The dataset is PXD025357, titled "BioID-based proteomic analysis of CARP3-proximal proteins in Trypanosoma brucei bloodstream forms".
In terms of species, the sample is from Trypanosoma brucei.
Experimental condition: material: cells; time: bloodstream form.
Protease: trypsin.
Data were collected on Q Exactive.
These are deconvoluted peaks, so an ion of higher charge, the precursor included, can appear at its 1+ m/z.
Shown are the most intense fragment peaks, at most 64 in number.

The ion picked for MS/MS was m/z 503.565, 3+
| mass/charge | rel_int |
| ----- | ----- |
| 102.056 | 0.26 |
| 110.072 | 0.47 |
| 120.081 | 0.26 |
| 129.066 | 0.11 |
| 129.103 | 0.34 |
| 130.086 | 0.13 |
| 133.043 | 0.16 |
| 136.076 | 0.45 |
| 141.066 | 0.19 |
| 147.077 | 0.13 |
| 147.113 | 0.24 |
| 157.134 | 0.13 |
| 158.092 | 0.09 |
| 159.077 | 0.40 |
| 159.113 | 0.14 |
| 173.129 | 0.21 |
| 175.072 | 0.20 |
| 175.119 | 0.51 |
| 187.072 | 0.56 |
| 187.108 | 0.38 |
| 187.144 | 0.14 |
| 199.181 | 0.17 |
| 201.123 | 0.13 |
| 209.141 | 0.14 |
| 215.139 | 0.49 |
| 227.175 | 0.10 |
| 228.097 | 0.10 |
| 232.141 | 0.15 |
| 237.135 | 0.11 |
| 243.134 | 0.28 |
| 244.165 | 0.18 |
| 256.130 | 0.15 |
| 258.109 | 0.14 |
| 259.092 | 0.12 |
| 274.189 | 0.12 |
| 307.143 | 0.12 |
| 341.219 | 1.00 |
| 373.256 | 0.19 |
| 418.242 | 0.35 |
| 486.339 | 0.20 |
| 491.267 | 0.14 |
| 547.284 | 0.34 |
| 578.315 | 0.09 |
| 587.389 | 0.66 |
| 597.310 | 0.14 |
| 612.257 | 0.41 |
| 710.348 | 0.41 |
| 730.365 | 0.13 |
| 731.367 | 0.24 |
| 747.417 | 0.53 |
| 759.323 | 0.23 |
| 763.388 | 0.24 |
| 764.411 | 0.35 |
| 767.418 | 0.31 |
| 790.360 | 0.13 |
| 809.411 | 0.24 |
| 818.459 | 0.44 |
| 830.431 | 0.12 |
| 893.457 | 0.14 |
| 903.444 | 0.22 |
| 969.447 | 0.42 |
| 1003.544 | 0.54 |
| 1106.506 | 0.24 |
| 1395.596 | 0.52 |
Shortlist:
* LSSDHC[+57.0215]VYESVGR | 0.99
Mods: carbamidomethylation on C6
Formula: C62H97N19O23S
Cleavages seen: 10 of 12
Protein: Prefoldin subunit (Tb06.4M18.744, Q584S2)
Location: 57-69
Protein's organism: Trypanosoma brucei
Stretches of unproven order: S3-D4, S10-V11
Fragment assignments: 1395.60 y12 | 175.12 y1 | 110.07 Imm-H | 136.08 Imm-Y | 969.45 y8 | 710.35 y6 | 418.24 y4 | 547.28 y5 | 102.06 Imm-E | 809.41 y7 | 1106.51 y9 | 173.13 a2 | 133.04 Imm-C(cam) | 232.14 y2 | 201.12 b2 | 158.09 y1-17